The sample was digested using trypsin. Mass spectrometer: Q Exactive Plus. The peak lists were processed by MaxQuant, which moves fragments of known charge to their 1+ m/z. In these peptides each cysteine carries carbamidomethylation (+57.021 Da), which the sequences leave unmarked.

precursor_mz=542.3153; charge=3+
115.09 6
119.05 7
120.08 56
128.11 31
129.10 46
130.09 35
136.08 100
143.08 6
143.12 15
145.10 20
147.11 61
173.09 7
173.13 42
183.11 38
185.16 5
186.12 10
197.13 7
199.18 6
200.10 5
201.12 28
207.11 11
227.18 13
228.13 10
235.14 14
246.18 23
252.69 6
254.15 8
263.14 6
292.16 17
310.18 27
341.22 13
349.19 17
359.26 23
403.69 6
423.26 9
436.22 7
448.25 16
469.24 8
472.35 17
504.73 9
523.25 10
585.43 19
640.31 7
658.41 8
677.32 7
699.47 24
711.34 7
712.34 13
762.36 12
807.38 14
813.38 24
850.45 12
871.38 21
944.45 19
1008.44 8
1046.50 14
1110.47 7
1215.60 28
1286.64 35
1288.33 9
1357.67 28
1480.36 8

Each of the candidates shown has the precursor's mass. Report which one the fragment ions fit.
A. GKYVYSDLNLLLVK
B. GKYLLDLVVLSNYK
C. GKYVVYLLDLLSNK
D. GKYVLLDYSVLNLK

The answer is A.

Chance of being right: 99%
Ions assigned: 129.10 = y1-H2O, 130.09 = y1-NH3, 136.08 = Y immonium, 147.11 = y1, 186.12 = b2, 246.18 = y2, 341.22 = internal-LNL, 349.19 = b3, 359.26 = y3, 448.25 = b4, 472.35 = y4, 585.43 = y5, 699.47 = y6, 813.38 = b7